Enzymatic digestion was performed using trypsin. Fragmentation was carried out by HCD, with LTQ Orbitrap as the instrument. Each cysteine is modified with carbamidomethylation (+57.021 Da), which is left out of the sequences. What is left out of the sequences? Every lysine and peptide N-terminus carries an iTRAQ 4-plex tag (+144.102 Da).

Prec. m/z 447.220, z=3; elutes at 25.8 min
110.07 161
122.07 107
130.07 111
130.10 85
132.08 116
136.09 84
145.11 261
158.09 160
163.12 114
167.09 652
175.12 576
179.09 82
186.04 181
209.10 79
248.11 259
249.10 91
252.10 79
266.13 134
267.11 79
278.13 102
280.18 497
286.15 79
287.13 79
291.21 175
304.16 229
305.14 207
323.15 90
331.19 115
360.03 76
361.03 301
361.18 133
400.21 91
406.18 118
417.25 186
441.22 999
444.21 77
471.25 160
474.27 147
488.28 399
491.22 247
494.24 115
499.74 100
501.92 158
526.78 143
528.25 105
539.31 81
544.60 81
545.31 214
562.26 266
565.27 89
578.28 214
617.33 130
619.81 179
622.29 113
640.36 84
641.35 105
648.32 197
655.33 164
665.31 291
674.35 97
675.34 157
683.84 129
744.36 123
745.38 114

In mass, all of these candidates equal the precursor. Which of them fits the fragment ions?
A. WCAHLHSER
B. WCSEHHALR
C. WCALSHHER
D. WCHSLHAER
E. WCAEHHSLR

C
The b and y ion matches total 6 for A, 3 for B, 9 for C, 4 for D and 4 for E.

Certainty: 99%
Fragment ions:
441.22  y3
175.12  y1
665.31  y5
562.26  b3
145.11  tag ion
491.22  b2
304.16  y2
578.28  y4
110.07  H immonium
158.09  y1-NH3
675.34  b4
744.36  b5-H2O
331.19  b1
286.15  y2-H2O
287.13  y2-NH3